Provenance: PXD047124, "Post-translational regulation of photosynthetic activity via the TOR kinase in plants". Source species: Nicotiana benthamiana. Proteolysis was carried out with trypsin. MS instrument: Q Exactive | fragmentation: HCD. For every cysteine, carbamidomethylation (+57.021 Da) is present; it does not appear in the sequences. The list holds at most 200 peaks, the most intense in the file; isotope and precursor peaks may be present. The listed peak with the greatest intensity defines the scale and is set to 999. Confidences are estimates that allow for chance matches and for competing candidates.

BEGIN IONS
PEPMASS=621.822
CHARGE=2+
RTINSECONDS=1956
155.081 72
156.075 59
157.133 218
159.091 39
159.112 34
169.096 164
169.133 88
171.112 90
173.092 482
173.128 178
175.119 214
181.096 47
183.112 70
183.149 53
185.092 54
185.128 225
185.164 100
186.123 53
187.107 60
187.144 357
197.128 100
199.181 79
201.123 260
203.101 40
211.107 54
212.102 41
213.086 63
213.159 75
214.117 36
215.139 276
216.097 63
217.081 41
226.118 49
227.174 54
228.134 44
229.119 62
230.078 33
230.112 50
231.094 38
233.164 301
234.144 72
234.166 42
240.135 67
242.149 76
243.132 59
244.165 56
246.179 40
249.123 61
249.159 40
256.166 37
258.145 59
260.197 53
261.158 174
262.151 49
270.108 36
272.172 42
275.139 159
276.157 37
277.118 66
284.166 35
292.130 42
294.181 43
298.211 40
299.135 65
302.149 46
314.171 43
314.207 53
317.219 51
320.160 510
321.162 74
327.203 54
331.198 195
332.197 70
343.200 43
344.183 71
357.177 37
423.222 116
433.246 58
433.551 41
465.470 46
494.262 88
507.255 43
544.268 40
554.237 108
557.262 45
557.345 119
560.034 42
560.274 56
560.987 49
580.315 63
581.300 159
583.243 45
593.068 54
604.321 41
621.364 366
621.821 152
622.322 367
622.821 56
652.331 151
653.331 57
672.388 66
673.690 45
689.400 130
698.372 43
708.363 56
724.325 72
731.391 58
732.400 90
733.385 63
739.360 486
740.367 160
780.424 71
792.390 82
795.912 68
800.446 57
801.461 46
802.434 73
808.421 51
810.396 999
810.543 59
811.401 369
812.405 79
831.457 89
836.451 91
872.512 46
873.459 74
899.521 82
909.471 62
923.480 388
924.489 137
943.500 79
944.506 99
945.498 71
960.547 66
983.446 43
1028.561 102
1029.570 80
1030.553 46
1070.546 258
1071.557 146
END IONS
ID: TAFLASASAFEK [0.99]
Modifications: none | Formula: C57H87N13O18 | Calculated monoisotopic mass: 1241.6292 Da | Bond coverage: 8 of 11 | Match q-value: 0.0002 | Order taken from the database: T1-A2, A7-S8, E11-K12
Peaks accounted for: b2-18 (155.081), b2 (173.092), internal ASA-18 (212.102), internal ASA (230.112), y2-18 (258.145), y2 (276.157), b3-18 (302.149), b3 (320.160), b3 iso1 (321.162), internal AFL (332.197), internal LASA (343.200), y3 (423.222), b4 (433.246), y4 (494.262), parent(2+) (621.821), y6 (652.331), y6 iso1 (653.331), y7 (739.360), y7 iso1 (740.367), y8-18 (792.390), y8 (810.396), y8 iso1 (811.401), y8 iso2 (812.405), y9 (923.480), y9 iso1 (924.489), y10 (1070.546), y10 iso1 (1071.557)
Further peaks fit a co-eluting peptide: TLEVQILDPSK, 2+, precursor 621.85. Ions: b2 (215.139), y2 (234.144), y3 (331.198), b3 (344.183), y6 (672.388), y7 (800.446), y8 (899.521), y9 (1028.561)